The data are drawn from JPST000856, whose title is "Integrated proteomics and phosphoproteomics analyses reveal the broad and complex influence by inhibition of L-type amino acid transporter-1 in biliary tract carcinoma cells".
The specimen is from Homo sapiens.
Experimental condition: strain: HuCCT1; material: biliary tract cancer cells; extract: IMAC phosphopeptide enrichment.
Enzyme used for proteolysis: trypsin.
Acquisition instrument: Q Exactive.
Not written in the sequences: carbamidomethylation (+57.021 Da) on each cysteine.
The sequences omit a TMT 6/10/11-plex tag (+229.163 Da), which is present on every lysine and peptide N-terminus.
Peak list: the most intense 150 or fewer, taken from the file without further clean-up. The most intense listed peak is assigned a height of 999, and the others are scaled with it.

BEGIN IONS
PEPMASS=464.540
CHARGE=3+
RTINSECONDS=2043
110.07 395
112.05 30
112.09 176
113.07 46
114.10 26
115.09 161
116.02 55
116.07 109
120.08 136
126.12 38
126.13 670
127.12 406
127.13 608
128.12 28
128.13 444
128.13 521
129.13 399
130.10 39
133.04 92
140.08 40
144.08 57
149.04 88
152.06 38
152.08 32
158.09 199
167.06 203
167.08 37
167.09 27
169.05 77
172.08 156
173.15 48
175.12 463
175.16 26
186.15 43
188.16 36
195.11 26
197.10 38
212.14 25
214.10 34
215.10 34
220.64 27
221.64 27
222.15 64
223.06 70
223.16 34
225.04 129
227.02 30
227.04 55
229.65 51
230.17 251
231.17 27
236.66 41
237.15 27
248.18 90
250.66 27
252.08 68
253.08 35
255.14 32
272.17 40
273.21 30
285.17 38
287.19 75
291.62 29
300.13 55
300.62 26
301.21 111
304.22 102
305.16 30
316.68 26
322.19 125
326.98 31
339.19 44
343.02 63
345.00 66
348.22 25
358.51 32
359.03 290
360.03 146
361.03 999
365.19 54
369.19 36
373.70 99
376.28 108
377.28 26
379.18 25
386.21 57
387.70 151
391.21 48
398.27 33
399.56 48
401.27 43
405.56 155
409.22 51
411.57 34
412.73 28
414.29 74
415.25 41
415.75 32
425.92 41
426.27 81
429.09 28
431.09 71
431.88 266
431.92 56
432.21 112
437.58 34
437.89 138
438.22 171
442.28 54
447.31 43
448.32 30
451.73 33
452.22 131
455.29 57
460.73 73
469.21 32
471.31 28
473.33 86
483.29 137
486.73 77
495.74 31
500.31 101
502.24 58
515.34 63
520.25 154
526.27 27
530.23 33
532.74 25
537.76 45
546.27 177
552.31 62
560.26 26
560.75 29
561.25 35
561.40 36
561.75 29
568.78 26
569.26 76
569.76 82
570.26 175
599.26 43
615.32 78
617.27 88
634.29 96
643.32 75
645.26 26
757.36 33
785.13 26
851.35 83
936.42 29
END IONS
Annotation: immonium R-NH3 = 112.09, immonium F = 120.08, tag reporter = 126.12, tag reporter = 126.13, tag reporter = 127.12, tag reporter = 127.13, tag reporter = 128.12, tag reporter = 128.13, tag reporter = 128.13, tag reporter = 129.13, immonium C(cam) = 133.04, y1-NH3 = 158.09, y1 = 175.12, b2²⁺ = 222.15, intact tag = 230.17, intact tag isotope = 231.17, b3²⁺ = 250.66, b1 = 287.19, y2-NH3 = 305.16, y2 = 322.19, b5-NH3²⁺ = 379.18, b5²⁺ = 387.70, y3-H3PO4 = 391.21, b2-NH3 = 426.27, precursor-H3PO4³⁺ = 431.88, precursor-H3PO4³⁺ isotope = 432.21, b6²⁺ = 452.22, b3-NH3 = 483.29, b7-H3PO4²⁺ = 486.73, b3 = 500.31, y4-H3PO4 = 520.25, b8-H3PO4²⁺ = 560.26, y5-H3PO4 = 634.29, b4-NH3 = 643.32, b5-NH3 = 757.36, y7-H3PO4 = 851.35
Likeliest peptide: GRGCNES[Phospho]FR (prob. 0.99)
Modifications: phosphorylation on S7
Molecular formula: C50[13C]4H88N18[15N]O20PS
Theoretical neutral mass: 1390.6016 Da
Share of listed intensity explained: 44%
Bonds covered: 7 of 8
Measured neutral mass: 1390.598 Da
Residues the ladder does not order: C4-N5